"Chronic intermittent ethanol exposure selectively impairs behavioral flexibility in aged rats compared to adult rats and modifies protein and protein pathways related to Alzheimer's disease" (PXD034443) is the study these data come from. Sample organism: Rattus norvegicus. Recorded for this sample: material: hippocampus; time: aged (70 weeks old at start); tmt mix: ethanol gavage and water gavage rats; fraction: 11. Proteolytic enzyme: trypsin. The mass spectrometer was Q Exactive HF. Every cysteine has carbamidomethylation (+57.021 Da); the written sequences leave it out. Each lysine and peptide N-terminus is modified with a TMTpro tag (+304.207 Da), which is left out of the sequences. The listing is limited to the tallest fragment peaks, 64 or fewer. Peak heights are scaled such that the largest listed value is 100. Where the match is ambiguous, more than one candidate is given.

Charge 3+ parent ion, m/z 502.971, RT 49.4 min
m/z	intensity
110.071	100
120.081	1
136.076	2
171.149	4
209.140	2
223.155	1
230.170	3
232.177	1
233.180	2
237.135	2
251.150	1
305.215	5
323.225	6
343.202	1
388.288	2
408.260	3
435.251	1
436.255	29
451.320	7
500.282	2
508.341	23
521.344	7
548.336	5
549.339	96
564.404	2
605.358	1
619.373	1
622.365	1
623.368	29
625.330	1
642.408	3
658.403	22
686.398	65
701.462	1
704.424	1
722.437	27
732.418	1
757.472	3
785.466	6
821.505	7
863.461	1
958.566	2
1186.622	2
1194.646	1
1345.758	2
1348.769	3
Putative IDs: {"MLHVVDGK": "confident, 99%"}
Modifications: only the fixed ones
Monoisotopic mass: 1505.8885 Da
Matched intensity: 90%
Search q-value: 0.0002
Source protein: ubiquitinyl hydrolase 1 (Usp32, A0ABK0LXJ2)
Measured neutral mass: 1505.891 Da
Marked peaks: {"H immonium": 110.071, "int(HV-CO)": 209.140, "int(LH-CO)": 223.155, "int(HV)": 237.135, "int(LH)": 251.150, "tag ion": 305.215, "a1": 408.260, "b1": 436.255, "y1": 451.320, "b6²⁺": 500.282, "y2": 508.341, "a2": 521.344, "b2": 549.339, "y3-H2O": 605.358, "y3": 623.368, "a3": 658.403, "b3": 686.398, "y4-H2O": 704.424, "y4": 722.437, "a4": 757.472, "b4": 785.466, "y5": 821.505, "y6": 958.566}